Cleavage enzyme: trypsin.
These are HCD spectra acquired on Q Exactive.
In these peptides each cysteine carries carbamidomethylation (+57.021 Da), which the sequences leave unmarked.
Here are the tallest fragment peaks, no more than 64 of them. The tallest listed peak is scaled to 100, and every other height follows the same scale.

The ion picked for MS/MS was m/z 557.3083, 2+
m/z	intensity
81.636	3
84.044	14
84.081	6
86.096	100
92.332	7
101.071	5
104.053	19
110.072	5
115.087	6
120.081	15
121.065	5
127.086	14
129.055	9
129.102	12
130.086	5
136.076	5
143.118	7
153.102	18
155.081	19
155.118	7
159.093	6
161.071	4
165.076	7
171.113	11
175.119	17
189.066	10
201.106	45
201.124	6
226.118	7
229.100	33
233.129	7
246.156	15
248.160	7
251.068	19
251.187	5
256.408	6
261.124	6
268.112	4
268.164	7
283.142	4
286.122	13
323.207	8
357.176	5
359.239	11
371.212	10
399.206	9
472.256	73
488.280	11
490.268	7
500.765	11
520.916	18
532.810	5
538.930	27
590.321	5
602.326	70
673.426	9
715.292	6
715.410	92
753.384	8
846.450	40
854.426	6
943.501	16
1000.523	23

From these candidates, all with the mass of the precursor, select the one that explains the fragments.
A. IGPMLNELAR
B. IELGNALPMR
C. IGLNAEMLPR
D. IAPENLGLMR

A

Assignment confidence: very strong
Ions assigned:
| m/z | ion |
|---|---|
| 86.096 | imm L/I |
| 715.410 | y6 |
| 472.256 | y8++ |
| 602.326 | y5 |
| 201.106 | int. PM-CO |
| 846.450 | y7 |
| 229.100 | int. PM |
| 1000.523 | y9 |
| 155.081 | int. GP |
| 104.053 | imm M |
| 153.102 | b2-H2O |
| 175.119 | y1 |
| 943.501 | y8 |
| 246.156 | y2 |
| 84.044 | imm E-H2O |
| 127.086 | int. GP-CO |
| 286.122 | int. GPM |
| 488.280 | y4 |
| 359.239 | y3 |
| 171.113 | b2 |
| 500.765 | y9++ |
| 371.212 | a4 |
| 399.206 | b4 |
| 143.118 | a2 |
| 268.164 | b3 |
| 357.176 | int. LNE |